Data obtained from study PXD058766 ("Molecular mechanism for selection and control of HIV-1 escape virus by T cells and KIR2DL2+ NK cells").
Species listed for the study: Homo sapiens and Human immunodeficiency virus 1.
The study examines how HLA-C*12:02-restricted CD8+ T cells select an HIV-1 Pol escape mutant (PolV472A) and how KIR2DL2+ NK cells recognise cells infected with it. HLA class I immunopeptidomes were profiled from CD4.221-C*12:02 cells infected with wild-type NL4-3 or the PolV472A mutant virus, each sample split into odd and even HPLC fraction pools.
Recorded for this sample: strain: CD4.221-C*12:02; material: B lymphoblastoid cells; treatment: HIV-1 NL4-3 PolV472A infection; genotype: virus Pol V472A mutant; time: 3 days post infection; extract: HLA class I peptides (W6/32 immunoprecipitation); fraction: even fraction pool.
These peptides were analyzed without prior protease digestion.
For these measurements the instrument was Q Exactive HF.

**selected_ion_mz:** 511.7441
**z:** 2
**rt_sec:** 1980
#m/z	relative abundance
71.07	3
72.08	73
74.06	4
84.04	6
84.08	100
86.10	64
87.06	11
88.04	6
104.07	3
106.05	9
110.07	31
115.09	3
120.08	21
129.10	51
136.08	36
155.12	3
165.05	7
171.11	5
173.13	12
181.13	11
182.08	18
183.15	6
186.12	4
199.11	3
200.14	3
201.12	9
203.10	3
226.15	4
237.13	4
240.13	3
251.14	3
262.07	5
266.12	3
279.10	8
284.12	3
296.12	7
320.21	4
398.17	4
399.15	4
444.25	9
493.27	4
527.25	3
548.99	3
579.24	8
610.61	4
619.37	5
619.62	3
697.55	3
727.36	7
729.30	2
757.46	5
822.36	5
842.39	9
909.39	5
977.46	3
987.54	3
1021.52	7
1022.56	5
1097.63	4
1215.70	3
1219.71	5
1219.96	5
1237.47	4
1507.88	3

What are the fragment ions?
84.04 [immonium E-H2O], 84.08 [immonium K-NH3], 86.10 [immonium L/I], 87.06 [immonium N], 88.04 [immonium D], 136.08 [immonium Y], 173.13 [a2], 182.08 [y1], 201.12 [b2], 279.10 [y2-NH3], 284.12 [internal-PGE], 296.12 [y2], 398.17 [internal-PGEN], 399.15 [internal-DPGE], 444.25 [b4], 579.24 [y5], 727.36 [b7], 822.36 [y7], 909.39 [y8]

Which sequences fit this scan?
LSKDPGENY
Confidence in the match: 99%